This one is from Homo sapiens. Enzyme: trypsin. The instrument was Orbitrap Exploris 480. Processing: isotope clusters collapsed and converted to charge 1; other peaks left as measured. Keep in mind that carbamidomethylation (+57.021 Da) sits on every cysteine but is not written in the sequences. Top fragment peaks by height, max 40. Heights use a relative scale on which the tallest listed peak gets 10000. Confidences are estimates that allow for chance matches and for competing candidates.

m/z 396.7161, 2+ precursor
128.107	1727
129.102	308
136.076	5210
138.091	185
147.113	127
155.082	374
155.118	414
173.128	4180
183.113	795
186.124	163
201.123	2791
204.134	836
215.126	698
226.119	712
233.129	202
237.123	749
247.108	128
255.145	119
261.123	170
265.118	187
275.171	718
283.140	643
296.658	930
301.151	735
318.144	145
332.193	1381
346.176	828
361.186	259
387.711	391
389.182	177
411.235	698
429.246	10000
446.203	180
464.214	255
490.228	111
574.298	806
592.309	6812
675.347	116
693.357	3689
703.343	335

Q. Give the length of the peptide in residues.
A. 8 residues.

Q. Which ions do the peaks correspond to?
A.
* 429.246 = y5
* 592.309 = y6
* 136.076 = imm Y
* 173.128 = a2
* 693.357 = y7
* 201.123 = b2
* 332.193 = y4
* 296.658 = y6^2+
* 204.134 = y2
* 346.176 = b3-H2O
* 183.113 = b2-H2O
* 237.123 = int(TY-CO)
* 275.171 = y3
* 226.119 = int(PGA)
* 215.126 = y5^2+
* 283.140 = int(PGAG)
* 387.711 = precursor-H2O^2+
* 155.082 = int(PG)
* 129.102 = y1-H2O
* 233.129 = int(YP-CO)
* 265.118 = int(TY)
* 389.182 = int(YPGA)
* 261.123 = int(YP)
* 186.124 = y2-H2O
* 318.144 = int(YPG)
* 247.108 = int(TY-H2O)
* 147.113 = y1
* 675.347 = y7-H2O

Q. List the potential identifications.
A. VTYPGAGK
Match confidence: confident, 99%